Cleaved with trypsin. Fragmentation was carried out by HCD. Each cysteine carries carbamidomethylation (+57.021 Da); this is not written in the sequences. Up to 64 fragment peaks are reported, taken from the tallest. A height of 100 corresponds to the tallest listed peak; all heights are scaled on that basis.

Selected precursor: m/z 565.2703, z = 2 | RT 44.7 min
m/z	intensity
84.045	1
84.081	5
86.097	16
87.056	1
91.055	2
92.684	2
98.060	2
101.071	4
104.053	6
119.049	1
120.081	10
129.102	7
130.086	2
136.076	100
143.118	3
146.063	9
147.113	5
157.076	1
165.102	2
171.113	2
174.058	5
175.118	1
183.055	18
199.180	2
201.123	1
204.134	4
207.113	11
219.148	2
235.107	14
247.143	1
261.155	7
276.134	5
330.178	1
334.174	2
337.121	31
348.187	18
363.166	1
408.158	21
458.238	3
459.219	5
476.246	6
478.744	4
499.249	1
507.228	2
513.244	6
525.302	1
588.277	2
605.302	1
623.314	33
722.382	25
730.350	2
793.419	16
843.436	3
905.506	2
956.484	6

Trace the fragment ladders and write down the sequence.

From precursor m/z 565.2703 and charge 2+, the neutral mass comes to 1128.526 Da.

We read the y series from the C-terminus, starting from water plus a proton (19.018):
y1 147.113: +128.095 = K
y2 204.134: +57.021 = G
y3 261.155: +57.021 = G
y4 348.187: +87.032 = S
y5 476.246: +128.059 = Q
y6 623.314: +147.068 = F
y7 722.382: +99.068 = V
y8 793.419: +71.037 = A
y9 956.484: +163.065 = Y
Step from the final y ion to the whole peptide (MH+): 173.05 = M with the terminal +42.01

From the N-terminus, the b series, with one proton (1.007) as its origin:
b1 174.058: +173.051 = M with the terminal +42.01
b2 337.121: +163.063 = Y
b3 408.158: +71.037 = A
b4 507.228: +99.070 = V

(ac)-MYAVFQSGGK matches; calculated mass 1128.527 Da.

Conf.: 0.99
Peak assignments: 147.11 y1, 204.13 y2, 261.16 y3, 348.19 y4, 476.25 y5, 623.31 y6, 722.38 y7, 793.42 y8, 956.48 y9, 478.74 y9^2+, 174.06 b1, 337.12 b2, 408.16 b3, 507.23 b4, 129.10 y1-18, 130.09 y1-17, 330.18 y4-18, 458.24 y5-18, 459.22 y5-17, 605.30 y6-18, 146.06 a1, 143.12 int AV-28, 171.11 int AV, 207.11 int YA-28, 219.15 int VF-28, 235.11 int YA, 247.14 int VF, 276.13 int FQ, 334.17 int YAV, 363.17 int FQS, 84.05 imm(Q-17), 84.08 imm(K-17), 101.07 imm(Q), 104.05 imm(M), 120.08 imm(F), 136.08 imm(Y)